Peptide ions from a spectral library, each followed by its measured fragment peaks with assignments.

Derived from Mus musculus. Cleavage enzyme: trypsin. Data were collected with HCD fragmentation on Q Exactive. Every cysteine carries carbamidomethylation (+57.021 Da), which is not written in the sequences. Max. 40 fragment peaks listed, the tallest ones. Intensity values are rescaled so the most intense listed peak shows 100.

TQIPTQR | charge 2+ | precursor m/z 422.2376
230.11=100 "b2",
501.28=62 "y4",
119.08=35,
74.06=31 "a1",
86.10=22 "L/I immonium",
70.07=22 "P immonium",
72.08=20,
614.36=19 "y5",
195.08=15,
175.12=13 "y1",
171.15=12,
147.11=10,
129.10=8,
251.14=7 "y4²⁺",
84.05=6 "Q-NH3 immonium",
212.10=6 "b2-H2O",
202.12=5 "a2",
84.08=5,
110.07=5,
343.20=4 "b3",
136.08=4,
130.09=4,
413.23=4 "parent-H2O²⁺",
338.18=4,
390.20=4,
185.09=4,
183.11=4,
307.19=3,
101.07=3 "Q immonium",
143.12=3,
213.09=3 "b2-NH3",
199.14=3,
484.26=3,
158.09=3 "y1-NH3",
286.15=3 "y2-NH3",
197.13=3,
102.06=3,
104.05=3,
210.03=3,
91.79=3
Confidence in the match: 0.95

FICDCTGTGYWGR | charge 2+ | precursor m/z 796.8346
233.16=100 "a2",
120.08=72 "F immonium",
1332.51=53 "y11",
788.84=46,
1333.53=46,
788.33=45 "parent-NH3²⁺",
775.33=39,
1057.44=37 "y9",
175.12=36 "y1",
897.43=35 "y8",
1266.62=32,
133.04=31 "C(cam) immonium",
1080.53=29,
136.08=28 "Y immonium",
199.14=28,
1172.49=28 "y10",
939.76=27,
418.22=26 "y3",
147.11=26,
531.29=25,
733.32=25,
261.16=25 "b2",
129.10=24,
232.14=24 "y2",
299.17=24,
658.26=23,
414.01=21,
504.45=20,
369.75=19,
533.25=19,
130.09=18,
403.55=18,
110.07=17,
265.44=17,
128.60=11
Confidence in the match: 0.99

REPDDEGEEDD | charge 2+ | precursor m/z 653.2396
136.06=100,
249.07=26 "y2",
102.06=21 "E immonium",
134.04=19 "y1",
928.36=18 "b8",
613.26=15 "b5",
742.30=14 "b6",
799.32=12 "b7",
286.15=11 "b2",
1057.40=10 "b9",
330.06=10,
187.07=10,
227.07=8,
213.01=7,
231.06=7 "y2-H2O",
91.78=6,
470.26=6,
307.03=5,
498.23=5 "b4",
360.10=4 "y3-H2O",
97.03=4,
900.37=4 "a8",
245.08=4,
1029.41=3 "a9",
214.03=3,
147.11=3,
241.08=3,
272.17=3,
403.05=3,
189.05=3,
634.22=3,
298.10=3,
152.06=3,
324.08=2,
185.09=2,
356.11=2,
259.09=2,
455.68=2 "b8-H2O²⁺",
378.11=2 "y3",
157.10=2
Confidence in the match: 0.99

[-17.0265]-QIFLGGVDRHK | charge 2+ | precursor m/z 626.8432
120.08=100 "F immonium",
768.41=61 "y7",
693.32=31,
372.19=28 "b3",
147.11=26 "y1",
618.34=26 "parent-NH3²⁺",
617.84=26 "parent-H2O²⁺",
505.26=23,
129.10=21 "y1-H2O",
249.12=20,
231.11=18,
441.25=17 "y8²⁺",
130.09=17 "y1-NH3",
440.27=15 "y3",
384.71=12 "y7²⁺",
430.17=11,
104.05=11,
233.17=10,
136.08=10,
863.43=10,
750.40=10 "y7-H2O",
127.09=9,
555.30=9 "y4",
514.79=9 "y9²⁺",
640.32=9,
248.16=9,
110.07=9 "H immonium",
1124.58=8,
226.12=8,
259.11=8,
1009.51=8,
197.13=8 "a2",
711.39=8 "y6",
457.28=8,
441.75=7,
977.48=7,
978.46=7,
91.78=7,
806.41=7,
881.50=7 "y8"
Confidence in the match: 0.99